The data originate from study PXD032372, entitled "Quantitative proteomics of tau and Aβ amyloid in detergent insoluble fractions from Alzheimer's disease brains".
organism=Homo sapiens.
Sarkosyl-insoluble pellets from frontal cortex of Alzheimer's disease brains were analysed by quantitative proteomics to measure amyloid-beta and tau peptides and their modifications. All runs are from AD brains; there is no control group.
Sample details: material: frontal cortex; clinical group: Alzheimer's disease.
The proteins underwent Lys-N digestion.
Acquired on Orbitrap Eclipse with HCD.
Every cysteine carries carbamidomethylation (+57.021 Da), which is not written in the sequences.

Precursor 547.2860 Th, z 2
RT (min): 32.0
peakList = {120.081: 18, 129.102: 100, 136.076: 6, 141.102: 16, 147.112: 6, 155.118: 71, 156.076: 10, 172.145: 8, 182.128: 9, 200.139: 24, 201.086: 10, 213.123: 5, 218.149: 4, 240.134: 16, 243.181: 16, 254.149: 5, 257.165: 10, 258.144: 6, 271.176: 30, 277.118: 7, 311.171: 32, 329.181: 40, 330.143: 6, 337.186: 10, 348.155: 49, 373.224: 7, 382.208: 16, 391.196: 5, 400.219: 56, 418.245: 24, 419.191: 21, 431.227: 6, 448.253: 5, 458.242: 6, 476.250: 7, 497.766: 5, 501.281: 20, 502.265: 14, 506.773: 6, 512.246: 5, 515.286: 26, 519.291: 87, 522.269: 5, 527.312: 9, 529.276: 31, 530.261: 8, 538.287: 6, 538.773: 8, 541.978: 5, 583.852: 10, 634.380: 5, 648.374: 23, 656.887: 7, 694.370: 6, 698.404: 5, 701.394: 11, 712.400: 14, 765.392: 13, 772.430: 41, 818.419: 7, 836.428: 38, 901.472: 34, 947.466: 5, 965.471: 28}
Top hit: KEAGSVSLRM(ox)
Conf.: 99%
Next best: none in contention
Mods: oxidation on M10
Monoisotopic mass: 1092.5597 Da
Bonds covered: 5 of 9
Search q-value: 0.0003
Organism: Homo sapiens
Precursor neutral mass: 1092.557 Da
Order taken from the database: G4-S5, S7-M10
Interpreted peaks:
b2-H2O+	240.134
b2+	258.144
y5++	311.171
b3+	329.181
precursor-CH4SO++	515.286
y4+	522.269
precursor-NH3++	538.773
y7-CH4SO+	701.394
y7+	765.392
y8-CH4SO+	772.430
y8-H2O+	818.419
y8+	836.428
y9-CH4SO+	901.472
y9-H2O+	947.466
y9+	965.471